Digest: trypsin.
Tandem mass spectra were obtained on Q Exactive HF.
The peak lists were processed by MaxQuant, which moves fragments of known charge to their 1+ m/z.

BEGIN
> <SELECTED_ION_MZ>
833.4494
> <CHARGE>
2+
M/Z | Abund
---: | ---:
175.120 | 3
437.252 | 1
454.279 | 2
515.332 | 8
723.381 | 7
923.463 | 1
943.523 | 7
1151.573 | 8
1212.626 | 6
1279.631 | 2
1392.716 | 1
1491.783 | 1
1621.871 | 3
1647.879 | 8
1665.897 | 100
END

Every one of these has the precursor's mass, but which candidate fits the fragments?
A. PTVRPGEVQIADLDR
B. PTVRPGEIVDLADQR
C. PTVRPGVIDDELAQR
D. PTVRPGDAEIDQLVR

Option D: PTVRPGDAEIDQLVR.

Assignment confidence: 99%
Peak assignments: 175.12 (y1+), 437.25 (b4-NH3+), 454.28 (b4+), 515.33 (y4+), 723.38 (b7+), 923.46 (b9+), 943.52 (y8+), 1151.57 (b11+), 1212.63 (y11+), 1279.63 (b12+), 1392.72 (b13+), 1491.78 (b14+), 1665.90 (precursor+)